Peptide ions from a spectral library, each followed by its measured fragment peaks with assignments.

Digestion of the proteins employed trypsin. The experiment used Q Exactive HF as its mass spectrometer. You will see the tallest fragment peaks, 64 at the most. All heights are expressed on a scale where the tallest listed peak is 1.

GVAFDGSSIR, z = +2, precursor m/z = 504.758
157.097  0.75 [b2], 173.128  0.03, 175.119  0.21 [y1],
191.117  0.34 [internal AF-CO], 207.113  0.04, 219.112  0.12 [internal AF],
228.134  0.31 [b3], 229.134  0.03, 261.156  0.04,
271.176  0.05 [y2-NH3], 462.262  0.05 [y4], 519.287  1.00 [y5],
634.313  0.84 [y6], 781.379  0.57 [y7], 852.418  0.65 [y8]
Reliability: confident

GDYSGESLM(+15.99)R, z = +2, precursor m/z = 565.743
155.082  0.03, 173.056  0.15 [b2], 175.120  0.21 [y1],
178.086  0.06, 196.144  0.04, 197.129  0.04,
223.108  0.18, 225.123  0.03, 233.091  0.05,
242.149  0.03, 251.102  0.35, 260.087  0.04,
290.112  0.07, 322.155  0.05 [y2], 336.119  0.07 [b3],
353.183  0.06, 371.238  0.04 [y3-CH4SO], 377.146  0.06,
390.832  0.03, 423.151  0.05 [b4], 435.237  0.05 [y3],
446.274  0.04, 458.273  0.34 [y4-CH4SO], 505.999  0.04,
522.271  0.34 [y4], 556.788  0.05, 561.302  0.05,
587.313  0.04 [y5-CH4SO], 644.334  0.88 [y6-CH4SO], 651.317  0.12 [y5],
690.336  0.06 [y6-H2O], 708.333  0.65 [y6], 713.359  0.06,
731.367  1.00 [y7-CH4SO], 761.372  0.11, 777.360  0.05 [y7-H2O],
788.403  0.04, 795.365  0.64 [y7], 797.360  0.04,
889.435  0.05, 894.439  0.15
Reliability: confident